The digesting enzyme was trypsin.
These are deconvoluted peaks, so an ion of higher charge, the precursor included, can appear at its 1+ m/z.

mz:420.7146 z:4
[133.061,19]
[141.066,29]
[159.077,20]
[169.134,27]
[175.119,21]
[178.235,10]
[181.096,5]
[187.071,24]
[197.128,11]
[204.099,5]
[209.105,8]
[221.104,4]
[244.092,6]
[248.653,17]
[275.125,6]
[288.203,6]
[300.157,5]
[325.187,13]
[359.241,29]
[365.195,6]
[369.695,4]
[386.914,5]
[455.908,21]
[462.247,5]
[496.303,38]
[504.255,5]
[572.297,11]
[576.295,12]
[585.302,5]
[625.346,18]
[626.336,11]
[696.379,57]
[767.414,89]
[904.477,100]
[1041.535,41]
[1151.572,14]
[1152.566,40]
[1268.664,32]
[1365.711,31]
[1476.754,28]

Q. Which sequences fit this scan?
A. ADQPVQHHAAEHALR - high, 99%

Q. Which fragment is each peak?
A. 159.077 is a2; 169.134 is int. PV-CO; 175.119 is y1; 187.071 is b2; 197.128 is int. PV; 209.105 is int. HA; 244.092 is int. DQ; 248.653 is y4++; 275.125 is int. HH; 288.203 is y2; 325.187 is int. QPV; 359.241 is y3; 365.195 is int. VQH; 455.908 is y12+++; 462.247 is int. PVQH; 496.303 is y4; 576.295 is y10-H2O++; 585.302 is y10++; 625.346 is y5; 696.379 is y6; 767.414 is y7; 904.477 is y8; 1041.535 is y9; 1151.572 is y10-H2O; 1152.566 is y10-NH3; 1268.664 is y11; 1365.711 is y12; 1476.754 is y13-NH3

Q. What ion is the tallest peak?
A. What appears at m/z 904.477 is y8, namely the last 8 residues (HAAEHALR), charge 1+.

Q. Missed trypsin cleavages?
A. None were missed.

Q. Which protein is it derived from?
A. Telomerase-binding protein EST1A isoform X1 (LOC113506987, A0A7E5WZL5, Trichoplusia ni), residues 1339 to 1353.